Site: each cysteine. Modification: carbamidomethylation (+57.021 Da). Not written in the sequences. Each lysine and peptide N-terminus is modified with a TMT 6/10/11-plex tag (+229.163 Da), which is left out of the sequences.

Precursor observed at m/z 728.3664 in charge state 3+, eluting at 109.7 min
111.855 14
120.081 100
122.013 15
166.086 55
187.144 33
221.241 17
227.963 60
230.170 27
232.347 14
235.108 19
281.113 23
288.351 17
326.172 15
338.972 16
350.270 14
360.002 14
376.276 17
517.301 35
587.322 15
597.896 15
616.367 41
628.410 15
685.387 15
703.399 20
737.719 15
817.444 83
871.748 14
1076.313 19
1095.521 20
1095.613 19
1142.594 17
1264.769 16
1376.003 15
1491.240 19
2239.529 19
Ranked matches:
* MGVVSNPLDNVFTLDADF 90%
Error: -2.1 ppm
Explained intensity: 47%
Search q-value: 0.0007
From protein: Ribonucleoside-diphosphate reductase subunit M2 (RnrS, P48592)
Protein positions: 376-393
Observed mass: 2182.077 Da
Interpreted peaks: 120.08 is Imm-F; 166.09 is y1; 230.17 is cleaved tag; 281.11 is y2; 326.17 is int(PLD); 517.30 is b3; 616.37 is b4; 685.39 is b5-H2O; 703.40 is b5; 817.44 is b6

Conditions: Sample from Drosophila melanogaster. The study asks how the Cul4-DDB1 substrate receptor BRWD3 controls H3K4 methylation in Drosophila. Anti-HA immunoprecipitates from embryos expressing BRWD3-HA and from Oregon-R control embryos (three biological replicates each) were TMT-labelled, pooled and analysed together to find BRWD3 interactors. Recorded for this sample: material: embryos; time: 18-24 h after egg laying; extract: anti-HA immunoprecipitation; mixed conditions: BRWD3-HA IP and Oregon-R control IP, 3 replicates each. The protein sample was treated with trypsin for digestion. The peptide ions were fragmented by HCD; the mass spectrometer was Orbitrap Fusion.